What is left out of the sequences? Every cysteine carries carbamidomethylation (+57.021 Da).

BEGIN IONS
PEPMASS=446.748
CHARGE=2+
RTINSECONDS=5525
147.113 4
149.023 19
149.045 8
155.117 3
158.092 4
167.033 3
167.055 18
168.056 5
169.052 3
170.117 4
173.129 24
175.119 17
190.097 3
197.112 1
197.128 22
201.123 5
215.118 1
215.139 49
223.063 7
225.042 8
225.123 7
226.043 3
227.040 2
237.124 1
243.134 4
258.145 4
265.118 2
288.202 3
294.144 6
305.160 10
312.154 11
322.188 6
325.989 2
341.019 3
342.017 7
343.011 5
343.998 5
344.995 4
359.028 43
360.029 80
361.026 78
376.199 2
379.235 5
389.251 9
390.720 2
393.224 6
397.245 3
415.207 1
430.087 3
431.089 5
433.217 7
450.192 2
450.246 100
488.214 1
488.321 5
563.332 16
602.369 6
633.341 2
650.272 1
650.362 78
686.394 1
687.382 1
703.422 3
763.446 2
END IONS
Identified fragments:
m/z 175.119: y1
m/z 322.188: y2
m/z 393.224: y3
m/z 450.246: y4
m/z 563.332: y5
m/z 650.362: y6
m/z 763.446: y7
m/z 243.134: b2
m/z 158.092: y1-NH3
m/z 305.160: y2-NH3
m/z 376.199: y3-NH3
m/z 433.217: y4-NH3
m/z 633.341: y6-NH3
m/z 225.123: b2-H2O
m/z 312.154: b3-H2O
m/z 215.139: a2
m/z 173.129: internal-IS-CO
m/z 201.123: internal-IS
m/z 258.145: internal-SIG
ID: EISIGAFR
How sure: 0.99
Explained intensity: 47%
Protein match: Uncharacterized protein (B9G79_08075, A0A1Z3N7Y7)
Observed mass: 891.481 Da
Stretches of unproven order: none

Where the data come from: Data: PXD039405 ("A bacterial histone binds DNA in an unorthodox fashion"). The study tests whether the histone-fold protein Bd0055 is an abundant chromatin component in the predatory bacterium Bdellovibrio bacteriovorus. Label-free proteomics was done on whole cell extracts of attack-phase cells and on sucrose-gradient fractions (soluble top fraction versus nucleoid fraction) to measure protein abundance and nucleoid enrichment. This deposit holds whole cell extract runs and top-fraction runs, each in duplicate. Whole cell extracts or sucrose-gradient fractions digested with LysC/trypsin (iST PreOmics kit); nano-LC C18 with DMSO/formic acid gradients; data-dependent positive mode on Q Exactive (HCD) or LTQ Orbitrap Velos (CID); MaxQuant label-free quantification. Conditions of this sample: organism: Bdellovibrio bacteriovorus; material: cells; extract: whole cell extract; method: Q Exactive, HCD, 120 min gradient. For digestion, trypsin was used. Fragment ions were generated by HCD.